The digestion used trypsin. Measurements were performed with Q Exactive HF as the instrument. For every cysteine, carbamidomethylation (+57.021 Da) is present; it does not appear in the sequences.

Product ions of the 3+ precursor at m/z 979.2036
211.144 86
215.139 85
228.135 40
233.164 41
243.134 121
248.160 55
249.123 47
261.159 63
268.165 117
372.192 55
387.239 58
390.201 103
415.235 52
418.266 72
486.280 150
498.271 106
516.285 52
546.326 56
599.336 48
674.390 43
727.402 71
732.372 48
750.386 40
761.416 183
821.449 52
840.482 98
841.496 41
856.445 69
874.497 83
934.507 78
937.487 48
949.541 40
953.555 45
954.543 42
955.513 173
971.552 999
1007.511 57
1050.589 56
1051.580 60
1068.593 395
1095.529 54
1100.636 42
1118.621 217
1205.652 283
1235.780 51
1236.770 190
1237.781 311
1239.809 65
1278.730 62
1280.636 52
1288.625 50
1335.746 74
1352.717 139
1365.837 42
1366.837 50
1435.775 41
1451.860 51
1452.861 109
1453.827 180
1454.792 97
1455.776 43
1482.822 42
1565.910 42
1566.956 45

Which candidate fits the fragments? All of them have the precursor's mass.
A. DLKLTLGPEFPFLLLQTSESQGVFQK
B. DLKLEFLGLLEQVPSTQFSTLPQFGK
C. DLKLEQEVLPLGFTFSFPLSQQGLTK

It's C: DLKLEQEVLPLGFTFSFPLSQQGLTK.

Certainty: almost certain
Fragment assignments: 971.552 -> y9, 1068.593 -> b9, 1205.652 -> y11, 1118.621 -> y10, 761.416 -> y7, 955.513 -> b8, 486.280 -> y9++, 1352.717 -> y12, 243.134 -> internal LE, 268.165 -> internal PLG, 211.144 -> internal LP, 215.139 -> internal LT, 874.497 -> y8, 934.507 -> y17++, 1335.746 -> b12, 418.266 -> y4, 727.402 -> b6, 856.445 -> b7, 1278.730 -> b11, 1050.589 -> b9-H2O, 546.326 -> y5, 248.160 -> y2, 415.235 -> internal PLGF, 516.285 -> internal PLGFT, 599.336 -> b5, 249.123 -> internal FT, 674.390 -> y6, 1482.822 -> b13